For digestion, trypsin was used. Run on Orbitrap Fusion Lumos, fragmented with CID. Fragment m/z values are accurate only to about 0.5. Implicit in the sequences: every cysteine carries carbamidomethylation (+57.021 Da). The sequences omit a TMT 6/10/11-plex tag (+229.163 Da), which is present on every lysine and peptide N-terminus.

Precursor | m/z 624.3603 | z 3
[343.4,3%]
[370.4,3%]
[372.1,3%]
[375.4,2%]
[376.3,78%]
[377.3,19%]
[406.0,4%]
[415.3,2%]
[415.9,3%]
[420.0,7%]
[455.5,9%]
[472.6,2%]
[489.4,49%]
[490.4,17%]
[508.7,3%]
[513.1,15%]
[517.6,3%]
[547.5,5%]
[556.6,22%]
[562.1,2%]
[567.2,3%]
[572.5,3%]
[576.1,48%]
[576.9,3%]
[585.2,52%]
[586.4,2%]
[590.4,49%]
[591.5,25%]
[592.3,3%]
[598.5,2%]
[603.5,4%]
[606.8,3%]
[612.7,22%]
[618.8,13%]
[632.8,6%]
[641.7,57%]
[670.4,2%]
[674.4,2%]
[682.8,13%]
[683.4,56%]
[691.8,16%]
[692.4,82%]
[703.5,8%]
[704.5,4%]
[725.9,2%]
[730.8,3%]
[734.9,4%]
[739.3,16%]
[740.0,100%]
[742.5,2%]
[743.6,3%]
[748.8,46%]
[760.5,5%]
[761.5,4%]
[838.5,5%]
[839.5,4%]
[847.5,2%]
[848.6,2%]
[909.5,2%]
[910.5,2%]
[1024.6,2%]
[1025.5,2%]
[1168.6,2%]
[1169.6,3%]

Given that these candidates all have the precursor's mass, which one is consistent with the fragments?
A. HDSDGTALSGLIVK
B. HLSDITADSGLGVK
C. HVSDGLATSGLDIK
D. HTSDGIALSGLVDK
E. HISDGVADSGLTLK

(E)

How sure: 0.99
Labelled peaks: 376.3 (y1) | 489.4 (y2) | 590.4 (y3) | 703.5 (y4) | 760.5 (y5) | 847.5 (y6) | 517.6 (y8^2) | 739.3 (b5) | 838.5 (b6) | 909.5 (b7) | 455.5 (b7^2) | 1024.6 (b8) | 513.1 (b8^2) | 556.6 (b9^2) | 1168.6 (b10) | 585.2 (b10^2) | 641.7 (b11^2) | 691.8 (b12^2) | 748.8 (b13^2) | 572.5 (y3-H2O) | 742.5 (y5-H2O) | 743.6 (y5-NH3) | 576.1 (b10-H2O^2) | 682.8 (b12-H2O^2) | 618.8 (parent-H2O^3) | 377.3 (y1 iso1) | 490.4 (y2 iso1) | 591.5 (y3 iso1) | 704.5 (y4 iso1)